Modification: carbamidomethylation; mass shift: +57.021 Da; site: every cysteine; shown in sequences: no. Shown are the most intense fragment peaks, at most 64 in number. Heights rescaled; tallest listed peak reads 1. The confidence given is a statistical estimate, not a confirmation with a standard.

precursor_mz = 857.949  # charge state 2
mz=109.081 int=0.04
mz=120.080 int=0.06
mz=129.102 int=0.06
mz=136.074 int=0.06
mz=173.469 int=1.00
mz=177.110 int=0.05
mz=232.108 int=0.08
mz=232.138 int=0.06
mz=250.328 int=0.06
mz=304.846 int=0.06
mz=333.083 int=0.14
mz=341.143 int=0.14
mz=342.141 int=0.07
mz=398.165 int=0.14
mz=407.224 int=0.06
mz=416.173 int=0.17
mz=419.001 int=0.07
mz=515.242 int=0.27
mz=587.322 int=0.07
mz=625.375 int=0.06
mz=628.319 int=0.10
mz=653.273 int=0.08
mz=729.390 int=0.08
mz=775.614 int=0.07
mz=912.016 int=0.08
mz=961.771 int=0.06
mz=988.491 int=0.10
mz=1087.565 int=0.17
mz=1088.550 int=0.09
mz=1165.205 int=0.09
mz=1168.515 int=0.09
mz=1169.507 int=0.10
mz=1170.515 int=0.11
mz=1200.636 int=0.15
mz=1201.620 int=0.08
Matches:
#1 (carb)-AATEVIVQMAAANGIGR (prob. 0.35)
Measured neutral mass: 1713.883 Da
Ions assigned:
| m/z | ion |
|---|---|
| 232.138 | y2+ |
| 398.165 | b4-H2O+ |
| 416.173 | b4+ |
| 515.242 | b5+ |
| 587.322 | y6+ |
| 628.319 | b6+ |
| 729.390 | y8+ |
| 988.491 | y10+ |
| 1087.565 | y11+ |
| 1200.636 | y12+ |

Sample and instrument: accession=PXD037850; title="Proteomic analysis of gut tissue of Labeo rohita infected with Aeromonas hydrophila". The biological material was derived from Labeo rohita. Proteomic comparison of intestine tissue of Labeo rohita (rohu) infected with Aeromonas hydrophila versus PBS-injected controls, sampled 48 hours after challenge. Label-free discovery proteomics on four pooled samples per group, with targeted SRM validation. The sample: material: intestine tissue; treatment: vehicle (PBS injection); time: 48 hours post infection. Proteins were digested with trypsin. How were the spectra acquired? On Orbitrap Fusion, using HCD.